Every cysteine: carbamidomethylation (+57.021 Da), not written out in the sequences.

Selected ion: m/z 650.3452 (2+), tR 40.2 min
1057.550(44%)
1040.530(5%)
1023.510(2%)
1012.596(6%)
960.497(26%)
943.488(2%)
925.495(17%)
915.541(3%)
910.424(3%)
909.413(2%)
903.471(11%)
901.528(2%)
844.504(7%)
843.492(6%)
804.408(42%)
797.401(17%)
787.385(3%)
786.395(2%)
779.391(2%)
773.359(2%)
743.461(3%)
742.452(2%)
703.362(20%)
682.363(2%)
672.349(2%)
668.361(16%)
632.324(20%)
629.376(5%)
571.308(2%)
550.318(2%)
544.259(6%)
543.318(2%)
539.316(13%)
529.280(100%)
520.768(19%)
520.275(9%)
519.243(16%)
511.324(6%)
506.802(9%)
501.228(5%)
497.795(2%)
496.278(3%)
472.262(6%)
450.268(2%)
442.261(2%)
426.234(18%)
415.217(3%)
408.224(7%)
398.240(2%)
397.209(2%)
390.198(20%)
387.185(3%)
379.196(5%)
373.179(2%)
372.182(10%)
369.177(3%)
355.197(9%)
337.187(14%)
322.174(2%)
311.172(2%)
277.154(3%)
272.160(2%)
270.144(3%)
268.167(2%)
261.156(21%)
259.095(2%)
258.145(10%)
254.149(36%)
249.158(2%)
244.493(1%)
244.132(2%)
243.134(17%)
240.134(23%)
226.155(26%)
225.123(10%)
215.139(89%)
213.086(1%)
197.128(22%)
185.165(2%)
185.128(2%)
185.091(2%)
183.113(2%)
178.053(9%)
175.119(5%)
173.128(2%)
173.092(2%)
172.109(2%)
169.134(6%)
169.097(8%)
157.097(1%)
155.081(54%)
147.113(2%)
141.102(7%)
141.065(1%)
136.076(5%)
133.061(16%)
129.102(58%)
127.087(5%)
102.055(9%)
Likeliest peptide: ELPGVTALEEKN, near certain
PTMs: none; Molecular formula: C56H94N14O21; Error: +3.1 ppm; Backbone bonds with an ion: 10 of 11; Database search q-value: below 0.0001; From protein: Phosphoglycerate kinase (pgk, A0A9R0NVD3); Precursor neutral mass: 1298.676 Da
Assigned peaks:
529.280	y10²⁺
215.139	a2
129.102	int GV-CO
155.081	int PG
1057.550	y10
804.408	y7
254.149	int PGV
960.497	y9
240.134	int EK-H2O
261.156	y2
632.324	y5
390.198	y3
703.362	y6
520.768	y10-NH3²⁺
426.234	int PGVTA
243.134	b2
668.361	b7
133.061	y1
519.243	y4
539.316	int PGVTAL
903.471	y8
225.123	b2-H2O
258.145	int EK
355.197	int PGVT
102.055	a1
520.275	y10-H2O²⁺
501.228	y4-H2O
127.087	int PG-CO
1040.530	y10-NH3
379.196	b4-H2O
369.177	int EEK-H2O
415.217	int TALE
496.278	b5
387.185	int EEK
787.385	y7-NH3
173.092	int TA
185.128	int AL
259.095	int EE
272.160	int VTA
244.132	y2-NH3
786.395	y7-H2O
268.167	int LPG
322.174	b3-H2O
397.209	b4
157.097	int GV

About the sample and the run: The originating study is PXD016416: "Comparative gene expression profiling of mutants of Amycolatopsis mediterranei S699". Sample organism: Amycolatopsis mediterranei S699. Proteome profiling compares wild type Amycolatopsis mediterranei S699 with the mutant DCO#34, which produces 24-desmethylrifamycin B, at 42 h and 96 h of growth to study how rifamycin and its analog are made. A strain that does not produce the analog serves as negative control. Recorded for this sample: material: cells. Digestion of the proteins employed trypsin. Instrument | Q Exactive.